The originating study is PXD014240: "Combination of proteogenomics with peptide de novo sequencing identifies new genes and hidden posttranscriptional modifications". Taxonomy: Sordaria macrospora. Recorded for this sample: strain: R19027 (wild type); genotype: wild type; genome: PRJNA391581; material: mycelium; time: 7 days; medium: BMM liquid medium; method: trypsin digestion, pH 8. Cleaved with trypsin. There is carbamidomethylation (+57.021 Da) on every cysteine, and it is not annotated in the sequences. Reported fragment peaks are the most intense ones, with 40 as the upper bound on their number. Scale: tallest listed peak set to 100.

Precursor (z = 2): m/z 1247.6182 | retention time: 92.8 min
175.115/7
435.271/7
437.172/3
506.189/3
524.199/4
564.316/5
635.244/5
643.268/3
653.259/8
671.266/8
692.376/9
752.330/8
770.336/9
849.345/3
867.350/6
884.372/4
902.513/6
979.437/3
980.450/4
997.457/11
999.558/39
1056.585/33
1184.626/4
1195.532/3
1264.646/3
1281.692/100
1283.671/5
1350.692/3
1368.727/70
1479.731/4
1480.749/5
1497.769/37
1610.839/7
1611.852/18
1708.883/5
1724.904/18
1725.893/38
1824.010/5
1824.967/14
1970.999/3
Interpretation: TDYGSFVNLESPQGPPIQEFLR 99%
Elemental formula: C113H168N28O36
Calculated mass: 2493.2176 Da
Precursor mass error: +1.7 ppm
Bond coverage: 15 of 21
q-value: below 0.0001
Organism: Sordaria macrospora
Neutral mass: 2493.222 Da
Peak assignments:
| m/z | ion |
|---|---|
| 435.271 | y3 |
| 564.316 | y4 |
| 692.376 | y5 |
| 902.513 | y7 |
| 999.558 | y8 |
| 1056.585 | y9 |
| 1184.626 | y10 |
| 1281.692 | y11 |
| 1368.727 | y12 |
| 1497.769 | y13 |
| 1610.839 | y14 |
| 1724.904 | y15 |
| 1970.999 | y17 |
| 437.172 | b4 |
| 524.199 | b5 |
| 671.266 | b6 |
| 770.336 | b7 |
| 884.372 | b8 |
| 997.457 | b9 |
| 1264.646 | y11-17 |
| 1350.692 | y12-18 |
| 1479.731 | y13-18 |
| 1480.749 | y13-17 |
| 506.189 | b5-18 |
| 653.259 | b6-18 |
| 752.330 | b7-18 |
| 867.350 | b8-17 |
| 979.437 | b9-18 |
| 980.450 | b9-17 |
| 1195.532 | b11-18 |
| 643.268 | a6 |